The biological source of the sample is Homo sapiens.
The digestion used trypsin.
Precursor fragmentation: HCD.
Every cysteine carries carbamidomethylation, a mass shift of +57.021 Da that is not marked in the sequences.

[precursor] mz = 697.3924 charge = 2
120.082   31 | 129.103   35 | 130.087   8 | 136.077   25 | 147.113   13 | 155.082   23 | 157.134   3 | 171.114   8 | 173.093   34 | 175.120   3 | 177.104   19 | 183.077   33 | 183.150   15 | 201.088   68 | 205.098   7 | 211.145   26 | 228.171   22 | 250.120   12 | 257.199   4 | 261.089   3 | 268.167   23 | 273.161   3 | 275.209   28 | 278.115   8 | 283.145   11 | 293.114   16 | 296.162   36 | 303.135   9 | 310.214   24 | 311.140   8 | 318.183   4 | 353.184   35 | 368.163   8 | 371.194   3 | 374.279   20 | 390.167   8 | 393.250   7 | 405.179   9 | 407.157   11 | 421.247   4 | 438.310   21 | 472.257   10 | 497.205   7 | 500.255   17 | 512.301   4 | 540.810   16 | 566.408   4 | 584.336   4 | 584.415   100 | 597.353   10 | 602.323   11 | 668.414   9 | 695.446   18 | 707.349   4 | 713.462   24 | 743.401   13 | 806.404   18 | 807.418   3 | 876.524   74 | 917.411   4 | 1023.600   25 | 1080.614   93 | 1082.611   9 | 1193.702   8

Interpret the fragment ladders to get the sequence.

For the precursor at m/z 697.3924 in charge state 2+, the neutral mass is 1392.770 Da.

y-ion series, C-terminus onward, starting at 19.018 (water plus a proton):
y1 147.113: +128.095 = K
y2 275.209: +128.096 = K
y3 374.279: +99.070 = V
y5 584.415: +210.136 = a mass that would fit L/I + P
y6 713.462: +129.047 = E
y7 876.524: +163.062 = Y
y8 1023.600: +147.076 = F
y9 1080.614: +57.014 = G
y10 1193.702: +113.088 = L/I
Gap between the last y ion and the whole peptide (MH+): 200.08 = a mass that would fit A + E

b ladder (N-terminus first), start = proton (1.007):
b2 201.088: +200.081 = a mass that would fit A + E
b4 371.194: +170.106 = a mass that would fit A + V, or G + L/I

That gives [200.081 Da]LGFYE[210.136 Da]VKK; these steps do not settle the rest. Leu and Ile weigh the same, so both are written L.

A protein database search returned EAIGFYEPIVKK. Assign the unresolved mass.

The gap of 200.081 is EA, calculated 200.080.
The gap of 210.136 is PI, calculated 210.137.
The whole peptide comes to 1392.765 Da, against 1392.770 measured.

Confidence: secure, 99%
Peak assignments: immonium F (120.082), y1-H2O (129.103), y1-NH3 (130.087), immonium Y (136.077), y1 (147.113), int. IG (171.114), a2 (173.093), int. GF-CO (177.104), b2-H2O (183.077), int. PI-CO (183.150), b2 (201.088), int. GF (205.098), int. PI (211.145), int. VK (228.171), y2-H2O (257.199), y2 (275.209), int. FY-CO (283.145), int. YE (293.114), b3-H2O (296.162), int. PIV (310.214), int. FY (311.140), int. IGF (318.183), b4-H2O (353.184), int. GFY (368.163), b4 (371.194), y3 (374.279), int. YEP (390.167), int. PIVK (438.310), int. GFYE (497.205), b5-H2O (500.255), y8^2 (512.301), y9^2 (540.810), y5 (584.415), y10^2 (597.353), y6-H2O (695.446), y6 (713.462), y7 (876.524), y8 (1023.600), y9 (1080.614), y10 (1193.702)